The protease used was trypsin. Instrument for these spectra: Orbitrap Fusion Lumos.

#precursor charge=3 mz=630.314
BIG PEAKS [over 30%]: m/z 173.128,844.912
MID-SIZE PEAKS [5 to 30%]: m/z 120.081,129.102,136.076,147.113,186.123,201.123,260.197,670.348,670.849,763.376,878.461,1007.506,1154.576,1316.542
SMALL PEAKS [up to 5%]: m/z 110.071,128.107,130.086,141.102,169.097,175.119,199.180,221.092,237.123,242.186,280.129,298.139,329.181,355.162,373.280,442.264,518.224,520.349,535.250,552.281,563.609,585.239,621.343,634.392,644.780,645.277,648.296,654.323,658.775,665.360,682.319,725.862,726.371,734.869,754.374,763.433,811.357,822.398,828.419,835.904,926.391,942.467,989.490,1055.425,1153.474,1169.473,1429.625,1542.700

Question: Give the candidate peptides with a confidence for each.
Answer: SIYGEK(cam)FEDENFILK
Match probability: 0.90
Other contenders: none close

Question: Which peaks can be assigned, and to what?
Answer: 173.128 [a2+] | 844.912 [y13++] | 201.123 [b2+] | 763.376 [y12++] | 136.076 [Y immonium] | 1154.576 [y9+] | 260.197 [y2+] | 147.113 [y1+] | 120.081 [F immonium] | 1007.506 [y8+] | 878.461 [y7+] | 129.102 [y1-H2O+] | 670.849 [y10++ M+1] | 670.348 [y10++] | 373.280 [y3+] | 634.392 [y5+] | 835.904 [y13-H2O++] | 130.086 [y1-NH3+] | 763.433 [y6+] | 734.869 [y11++] | 221.092 [internal-YG] | 535.250 [internal-YGEK(cam)] | 242.186 [y2-H2O+] | 520.349 [y4+] | 563.609 [y13+++] | 726.371 [y11-H2O++ M+1] | 989.490 [y8-H2O+] | 754.374 [y12-H2O++] | 725.862 [y11-H2O++]